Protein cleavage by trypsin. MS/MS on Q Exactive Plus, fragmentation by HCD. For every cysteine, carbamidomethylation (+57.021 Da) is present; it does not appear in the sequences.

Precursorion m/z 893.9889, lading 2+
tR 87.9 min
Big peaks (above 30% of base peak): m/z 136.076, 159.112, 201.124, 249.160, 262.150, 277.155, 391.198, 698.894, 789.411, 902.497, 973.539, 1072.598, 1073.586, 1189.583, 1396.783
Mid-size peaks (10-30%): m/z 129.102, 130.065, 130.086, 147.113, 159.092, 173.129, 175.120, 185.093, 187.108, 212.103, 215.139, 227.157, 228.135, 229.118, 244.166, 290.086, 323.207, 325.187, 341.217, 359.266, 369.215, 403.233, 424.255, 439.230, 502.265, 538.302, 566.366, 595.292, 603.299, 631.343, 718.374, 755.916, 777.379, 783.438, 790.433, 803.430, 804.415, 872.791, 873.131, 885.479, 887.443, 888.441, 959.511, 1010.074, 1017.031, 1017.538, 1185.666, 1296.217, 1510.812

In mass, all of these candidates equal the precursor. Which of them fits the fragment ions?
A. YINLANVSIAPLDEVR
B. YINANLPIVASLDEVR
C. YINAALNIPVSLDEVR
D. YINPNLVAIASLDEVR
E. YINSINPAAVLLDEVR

Final answer: D, YINPNLVAIASLDEVR. In terms of matched b and y ions, the counts are 9 for A, 11 for B, 10 for C, 15 for D and 9 for E.

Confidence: almost certain
Marked peaks:
- y9, 973.539
- imm Y, 136.076
- y13, 1396.783
- a2, 249.160
- y10, 1072.598
- y7, 789.411
- y8, 902.497
- b2, 277.155
- y13(2+), 698.894
- SL internal, 201.124
- b3, 391.198
- NP internal, 212.103
- SL-CO internal, 173.129
- y6, 718.374
- INP internal, 325.187
- b8, 885.479
- y5, 631.343
- PNLV internal, 424.255
- y1, 175.120
- y14, 1510.812
- IN internal, 228.135
- y14(2+), 755.916
- INPN internal, 439.230
- y3, 403.233
- LD internal, 229.118